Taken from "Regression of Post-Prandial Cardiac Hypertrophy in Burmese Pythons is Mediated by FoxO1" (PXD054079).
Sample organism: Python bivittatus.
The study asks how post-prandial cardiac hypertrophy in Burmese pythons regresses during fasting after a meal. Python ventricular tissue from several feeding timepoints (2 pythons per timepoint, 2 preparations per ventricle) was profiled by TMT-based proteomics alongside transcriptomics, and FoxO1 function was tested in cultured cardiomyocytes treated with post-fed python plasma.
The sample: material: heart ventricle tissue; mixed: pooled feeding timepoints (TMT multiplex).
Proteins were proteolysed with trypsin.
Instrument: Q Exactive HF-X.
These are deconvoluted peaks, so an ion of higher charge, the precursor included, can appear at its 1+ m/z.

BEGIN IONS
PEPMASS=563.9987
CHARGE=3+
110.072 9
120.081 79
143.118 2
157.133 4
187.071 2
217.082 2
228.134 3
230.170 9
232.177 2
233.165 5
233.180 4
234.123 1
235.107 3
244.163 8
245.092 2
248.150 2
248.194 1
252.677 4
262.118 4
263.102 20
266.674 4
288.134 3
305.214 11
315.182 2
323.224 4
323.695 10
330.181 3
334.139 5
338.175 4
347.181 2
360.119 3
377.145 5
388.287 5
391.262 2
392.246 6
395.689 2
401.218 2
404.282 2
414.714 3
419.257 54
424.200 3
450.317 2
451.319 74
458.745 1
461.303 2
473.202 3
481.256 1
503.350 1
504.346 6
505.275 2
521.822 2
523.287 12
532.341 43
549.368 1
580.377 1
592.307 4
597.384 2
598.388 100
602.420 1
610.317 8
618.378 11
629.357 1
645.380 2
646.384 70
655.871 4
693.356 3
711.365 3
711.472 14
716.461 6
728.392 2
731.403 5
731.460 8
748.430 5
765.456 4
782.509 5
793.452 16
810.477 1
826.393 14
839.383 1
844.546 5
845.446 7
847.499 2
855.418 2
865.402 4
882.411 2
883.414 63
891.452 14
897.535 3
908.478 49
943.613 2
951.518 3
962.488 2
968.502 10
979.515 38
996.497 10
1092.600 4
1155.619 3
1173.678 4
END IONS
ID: (tmtpro)-NINFDALFK(tmtpro)
Match confidence: very strong
Theoretical neutral mass: 1688.9747 Da
Precursor mass error: -0.2 ppm
Explained intensity: 66%
From protein: Transmembrane BAX inhibitor motif-containing protein 6 (TMBIM6, A0A9F5J769)
Residues: 7-15
Protein's organism: Python bivittatus
Order taken from the database: none
Fragment annotation: 120.081 (immonium F), 187.071 (DA internal), 228.134 (IN internal), 234.123 (NF-CO internal), 235.107 (FD-CO internal), 262.118 (NF internal), 263.102 (FD internal), 305.214 (cleaved tag), 334.139 (FDA internal), 377.145 (NFD internal), 391.262 (a1), 419.257 (b1), 451.319 (y1), 504.346 (a2), 532.341 (b2), 580.377 (y2-H2O), 598.388 (y2), 629.357 (b3-NH3), 646.384 (b3), 711.472 (y3), 765.456 (a4), 782.509 (y4), 793.452 (b4), 891.452 (b5-NH3), 897.535 (y5), 908.478 (b5), 951.518 (a6), 962.488 (b6-NH3), 979.515 (b6), 1092.600 (b7)